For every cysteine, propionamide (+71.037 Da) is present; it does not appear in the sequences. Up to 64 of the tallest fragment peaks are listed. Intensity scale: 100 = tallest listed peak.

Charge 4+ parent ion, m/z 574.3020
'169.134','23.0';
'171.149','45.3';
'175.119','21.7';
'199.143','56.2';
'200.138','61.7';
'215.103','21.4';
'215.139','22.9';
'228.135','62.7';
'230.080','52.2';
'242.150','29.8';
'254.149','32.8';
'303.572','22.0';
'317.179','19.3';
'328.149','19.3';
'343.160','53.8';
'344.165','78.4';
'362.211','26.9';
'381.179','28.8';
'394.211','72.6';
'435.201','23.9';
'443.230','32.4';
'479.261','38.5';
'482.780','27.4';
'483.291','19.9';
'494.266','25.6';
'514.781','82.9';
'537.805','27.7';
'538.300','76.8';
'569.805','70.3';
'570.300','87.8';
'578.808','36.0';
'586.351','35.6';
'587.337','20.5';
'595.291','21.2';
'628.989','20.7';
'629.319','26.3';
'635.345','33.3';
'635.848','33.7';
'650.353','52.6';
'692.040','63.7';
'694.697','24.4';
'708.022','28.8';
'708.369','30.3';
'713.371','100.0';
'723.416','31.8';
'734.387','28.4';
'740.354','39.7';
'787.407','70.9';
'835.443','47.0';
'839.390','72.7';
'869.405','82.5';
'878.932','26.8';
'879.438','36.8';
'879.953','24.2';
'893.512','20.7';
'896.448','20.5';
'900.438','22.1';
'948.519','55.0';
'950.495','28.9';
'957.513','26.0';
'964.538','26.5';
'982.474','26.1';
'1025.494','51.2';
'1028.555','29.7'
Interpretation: GVGPVKENDEIQAGIHGVLSM(ox)K (confidence 99%)
Modifications: oxidation on M21 | Calculated mass: 2293.1736 Da | Precursor error: +2.3 ppm | Bonds covered: 12 of 21 | Protein's organism: Bos taurus | Order not fixed by the main ion series: G1-V2, G3-V5, E7-D9, G14-I15, G17-V18, S20-K22
Peaks accounted for:
'169.134','23.0' "unassigned";
'171.149','45.3' "unassigned";
'175.119','21.7' "unassigned";
'199.143','56.2' "unassigned";
'200.138','61.7' "unassigned";
'215.103','21.4' "unassigned";
'215.139','22.9' "unassigned";
'228.135','62.7' "unassigned";
'230.080','52.2' "unassigned";
'242.150','29.8' "AGI internal";
'254.149','32.8' "VGP internal";
'303.572','22.0' "unassigned";
'317.179','19.3' "y3-64";
'328.149','19.3' "unassigned";
'343.160','53.8' "unassigned";
'344.165','78.4' "unassigned";
'362.211','26.9' "y7-64^2";
'381.179','28.8' "y3";
'394.211','72.6' "y7^2";
'435.201','23.9' "unassigned";
'443.230','32.4' "unassigned";
'479.261','38.5' "y9^2";
'482.780','27.4' "y10-64^2";
'483.291','19.9' "unassigned";
'494.266','25.6' "y4";
'514.781','82.9' "y10^2";
'537.805','27.7' "unassigned";
'538.300','76.8' "unassigned";
'569.805','70.3' "precursor-18^4";
'570.300','87.8' "y11-17^2";
'578.808','36.0' "y11^2";
'586.351','35.6' "unassigned";
'587.337','20.5' "unassigned";
'595.291','21.2' "unassigned";
'628.989','20.7' "y17^3";
'629.319','26.3' "y17^3 13C";
'635.345','33.3' "y12^2";
'635.848','33.7' "y12^2 13C";
'650.353','52.6' "y6";
'692.040','63.7' "unassigned";
'694.697','24.4' "unassigned";
'708.022','28.8' "unassigned";
'708.369','30.3' "unassigned";
'713.371','100.0' "y20^3";
'723.416','31.8' "y7-64";
'734.387','28.4' "unassigned";
'740.354','39.7' "unassigned";
'787.407','70.9' "y7";
'835.443','47.0' "unassigned";
'839.390','72.7' "unassigned";
'869.405','82.5' "unassigned";
'878.932','26.8' "y16^2";
'879.438','36.8' "y16^2 13C";
'879.953','24.2' "unassigned";
'893.512','20.7' "unassigned";
'896.448','20.5' "b9";
'900.438','22.1' "unassigned";
'948.519','55.0' "b19-18^2";
'950.495','28.9' "unassigned";
'957.513','26.0' "y9";
'964.538','26.5' "unassigned";
'982.474','26.1' "unassigned";
'1025.494','51.2' "b10";
'1028.555','29.7' "y10"

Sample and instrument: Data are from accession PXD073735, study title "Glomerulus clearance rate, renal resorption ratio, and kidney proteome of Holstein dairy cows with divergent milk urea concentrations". Taxon: Bos taurus. Experimental condition: strain: German Holstein; material: kidney cortex and medulla; medium: total mixed ration, 15% crude protein. Cleavage enzyme: trypsin. Note that the instrument was Q Exactive HF.